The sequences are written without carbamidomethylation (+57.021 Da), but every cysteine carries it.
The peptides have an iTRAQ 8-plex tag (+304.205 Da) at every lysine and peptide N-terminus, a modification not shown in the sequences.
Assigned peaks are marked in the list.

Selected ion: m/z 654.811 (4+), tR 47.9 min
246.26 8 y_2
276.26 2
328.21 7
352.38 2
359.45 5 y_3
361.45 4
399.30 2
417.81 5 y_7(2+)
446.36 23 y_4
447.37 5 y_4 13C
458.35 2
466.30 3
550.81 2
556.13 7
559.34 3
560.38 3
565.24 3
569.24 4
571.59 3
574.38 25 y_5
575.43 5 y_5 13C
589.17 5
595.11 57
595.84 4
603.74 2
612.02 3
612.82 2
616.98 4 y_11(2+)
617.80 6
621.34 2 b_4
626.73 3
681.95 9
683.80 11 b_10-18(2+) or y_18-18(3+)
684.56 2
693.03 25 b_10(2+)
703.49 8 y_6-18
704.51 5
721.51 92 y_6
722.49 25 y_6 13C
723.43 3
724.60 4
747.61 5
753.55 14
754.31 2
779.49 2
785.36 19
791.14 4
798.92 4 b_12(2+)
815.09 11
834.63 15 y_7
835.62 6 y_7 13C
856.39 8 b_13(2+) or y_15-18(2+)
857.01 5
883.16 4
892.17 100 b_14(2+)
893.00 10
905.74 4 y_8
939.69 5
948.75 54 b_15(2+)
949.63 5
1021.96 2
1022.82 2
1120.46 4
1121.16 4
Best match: SGTAHEYSSCPDDAIFQSLAR [secure]
Modified residues: only the fixed ones; Formula: C104[13C]7H170N31[15N]O39S; Theoretical neutral mass: 2615.2229 Da; Bond coverage: 10 of 20; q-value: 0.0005; Source protein: Carboxypeptidase E (Cpe, P15087); Residues: 263-283; Neutral mass: 2615.215 Da

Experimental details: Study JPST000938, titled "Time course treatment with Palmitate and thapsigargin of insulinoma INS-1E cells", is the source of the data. Species: Rattus rattus. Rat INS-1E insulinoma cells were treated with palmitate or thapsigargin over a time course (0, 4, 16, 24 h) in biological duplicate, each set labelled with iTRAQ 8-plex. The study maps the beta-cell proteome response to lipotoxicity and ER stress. Recorded for this sample: material: INS-1E insulinoma cells; strain: INS-1E. Digest: trypsin. The peptide ions were fragmented by CID; the mass spectrometer was LTQ Orbitrap Velos. MS2 resolution: low (0.5 m/z tolerance).